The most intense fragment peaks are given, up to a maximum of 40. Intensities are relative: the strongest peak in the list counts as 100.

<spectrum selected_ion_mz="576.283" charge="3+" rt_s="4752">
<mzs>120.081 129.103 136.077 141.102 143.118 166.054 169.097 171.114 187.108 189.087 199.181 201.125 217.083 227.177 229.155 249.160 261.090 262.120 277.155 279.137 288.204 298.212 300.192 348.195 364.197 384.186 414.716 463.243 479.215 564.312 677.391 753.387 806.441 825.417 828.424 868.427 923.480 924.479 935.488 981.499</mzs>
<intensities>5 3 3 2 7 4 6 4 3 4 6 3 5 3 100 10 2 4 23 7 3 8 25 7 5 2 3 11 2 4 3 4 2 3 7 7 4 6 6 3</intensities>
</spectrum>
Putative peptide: MEEIEVAPPQEGEIR (0.55)
Measured neutral mass: 1725.827 Da
Annotation: 261.090 -> b2, 288.204 -> y2, 414.716 -> y7^2, 463.243 -> y8^2, 828.424 -> y7

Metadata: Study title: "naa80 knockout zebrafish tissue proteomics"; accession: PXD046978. The sample was obtained from Danio rerio. Conditions of this sample: material: gut; genotype: wild type. Peptides were produced with trypsin as the protease. Note that the data were acquired on Orbitrap Exploris 480 with HCD fragmentation.